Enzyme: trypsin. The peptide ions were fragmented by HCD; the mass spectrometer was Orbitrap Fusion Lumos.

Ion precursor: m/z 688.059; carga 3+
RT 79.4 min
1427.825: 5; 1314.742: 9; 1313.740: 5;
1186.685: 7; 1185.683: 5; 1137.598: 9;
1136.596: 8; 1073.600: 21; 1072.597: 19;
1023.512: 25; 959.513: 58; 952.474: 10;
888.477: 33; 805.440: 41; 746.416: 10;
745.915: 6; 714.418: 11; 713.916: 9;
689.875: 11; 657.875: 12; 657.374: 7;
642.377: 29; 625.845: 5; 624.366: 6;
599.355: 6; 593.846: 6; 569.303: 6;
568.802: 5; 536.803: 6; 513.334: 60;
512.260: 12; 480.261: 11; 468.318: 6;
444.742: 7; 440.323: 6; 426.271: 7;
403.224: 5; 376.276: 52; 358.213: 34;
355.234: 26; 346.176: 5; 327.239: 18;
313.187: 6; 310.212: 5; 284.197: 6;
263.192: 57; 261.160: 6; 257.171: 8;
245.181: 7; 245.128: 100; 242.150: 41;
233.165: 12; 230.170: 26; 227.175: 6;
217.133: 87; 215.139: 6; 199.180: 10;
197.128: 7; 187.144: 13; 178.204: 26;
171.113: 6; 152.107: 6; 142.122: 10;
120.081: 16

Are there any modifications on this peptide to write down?
Yes, namely oxidation on M12 and a TMT 6/10/11-plex tag on K16.

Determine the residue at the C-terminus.
Lysine, i.e. K.

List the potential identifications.
1. LTPFILGALIAM(ox)YEHK(tmt): near certain, 99%

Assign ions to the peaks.
120.081 → imm F
187.144 → a2
197.128 → b2-18
215.139 → b2
230.170 → tag ion
242.150 → LGA internal
257.171 → y2^2+
284.197 → a3
346.176 → TPF internal
355.234 → ILGA internal
358.213 → PFI internal
376.276 → y1
403.224 → y4^2+
480.261 → y6-64^2+
512.260 → y6^2+
513.334 → y2
536.803 → y7-64^2+
568.802 → y7^2+
569.303 → y7^2+ iso1
599.355 → PFILGA internal
624.366 → y3-18
642.377 → y3
713.916 → y11-64^2+
714.418 → y11-64^2+ iso1
745.915 → y11^2+
746.416 → y11^2+ iso1
805.440 → y4
888.477 → y5-64
952.474 → y5
959.513 → y6-64
1023.512 → y6
1072.597 → y7-64
1073.600 → y7-64 iso1
1136.596 → y7
1137.598 → y7 iso1
1185.683 → y8-64
1186.685 → y8-64 iso1
1313.740 → y10-64